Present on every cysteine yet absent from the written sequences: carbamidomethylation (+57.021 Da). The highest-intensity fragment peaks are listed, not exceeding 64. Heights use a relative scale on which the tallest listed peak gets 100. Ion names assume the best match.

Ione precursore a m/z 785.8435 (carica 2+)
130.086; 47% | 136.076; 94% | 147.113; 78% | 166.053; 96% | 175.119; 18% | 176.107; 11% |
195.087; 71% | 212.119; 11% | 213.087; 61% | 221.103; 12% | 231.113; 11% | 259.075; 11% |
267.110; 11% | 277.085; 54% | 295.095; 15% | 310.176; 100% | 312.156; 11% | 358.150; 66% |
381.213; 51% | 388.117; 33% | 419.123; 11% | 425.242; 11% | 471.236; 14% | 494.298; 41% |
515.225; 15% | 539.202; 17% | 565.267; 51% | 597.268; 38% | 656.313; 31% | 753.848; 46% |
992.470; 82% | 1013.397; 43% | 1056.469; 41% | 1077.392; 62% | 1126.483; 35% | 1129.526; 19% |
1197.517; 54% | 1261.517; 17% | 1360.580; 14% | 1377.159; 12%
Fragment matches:
* 147.113 = y1 +K
* 310.176 = y2 +Y
* 381.213 = y3 +A
* 494.298 = y4 +L
* 1056.469 = y9
* 597.268 = y10^2+ +H
* 515.225 = b4
* 1077.392 = b9
* 539.202 = b9^2+
* 1261.517 = b11 +LA
* 130.086 = y1-NH3
* 992.470 = y9-CH4SO
* 1129.526 = y10-CH4SO
* 565.267 = y10-CH4SO^2+
* 231.113 = b2-H2O
* 1013.397 = b9-CH4SO
* 1126.483 = b10-CH4SO
* 1197.517 = b11-CH4SO
* 1360.580 = b12-CH4SO
* 753.848 = parent-CH4SO^2+
* 195.087 = int HG
* 267.110 = int EH
* 136.076 = Y immonium
Call: FTEHGM[+15.9949]NEDLAYK
Reliability: 0.99
PTMs: oxidation on M6; Elemental formula: C68H99N17O24S; Calculated mass: 1569.6770 Da; Precursor mass error: -2.9 ppm; Matched intensity: 68%; Backbone bonds with an ion: 6 of 12; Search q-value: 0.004; Species: Cajanus cajan; Measured neutral mass: 1569.672 Da

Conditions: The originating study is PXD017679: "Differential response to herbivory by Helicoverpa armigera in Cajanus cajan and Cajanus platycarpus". The sample analysed here came from Cajanus cajan. The sample: material: leaf. Digestion was done with trypsin. The mass spectrometer used for acquisition was Q Exactive HF.